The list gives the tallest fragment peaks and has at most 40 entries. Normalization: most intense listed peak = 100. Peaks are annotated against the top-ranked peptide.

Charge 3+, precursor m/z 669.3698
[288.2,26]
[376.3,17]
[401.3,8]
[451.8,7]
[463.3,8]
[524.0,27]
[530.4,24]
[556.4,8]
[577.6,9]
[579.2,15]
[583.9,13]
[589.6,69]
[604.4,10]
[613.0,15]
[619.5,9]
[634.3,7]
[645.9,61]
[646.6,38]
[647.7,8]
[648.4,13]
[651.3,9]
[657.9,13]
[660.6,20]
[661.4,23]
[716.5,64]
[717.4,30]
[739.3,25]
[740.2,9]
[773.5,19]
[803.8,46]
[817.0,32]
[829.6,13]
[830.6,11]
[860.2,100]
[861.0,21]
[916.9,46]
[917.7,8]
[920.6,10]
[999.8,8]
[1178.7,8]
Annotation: y2 +IR = 288.2; y3 +L = 401.3; y4 +E = 530.4; y5 +W = 716.5; y6 +L = 829.6; y8 +GL = 999.8; y11²⁺ +TLS = 651.3; b3 +(tmt)-QTC(cam) = 619.5; b6 +STL = 920.6; b9²⁺ +SGL = 589.6; b10²⁺ +L = 645.9; b11²⁺ +W = 739.3; b12²⁺ +E = 803.8; b13²⁺ +L = 860.2; b14²⁺ +I = 916.9; b8-H2O²⁺ = 524.0; y5 isotope = 717.4
Best match: (tmt)-QTC(cam)STLSGLLWELIR
Certainty: strong, 90%
Could also be: none found
Chemical formula: C86[13C]4H149N22[15N]O26S
Calculated mass: 2005.0869 Da
Mass error: +0.3 ppm
Explained intensity: 63%
Cleavages seen: 10 of 14
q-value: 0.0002
Species: Homo sapiens
Precursor neutral mass: 2005.088 Da

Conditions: Taxon: Homo sapiens. Protease: trypsin. These are CID spectra acquired on Orbitrap Fusion Lumos. Expect fragment mass errors of up to 0.5 m/z.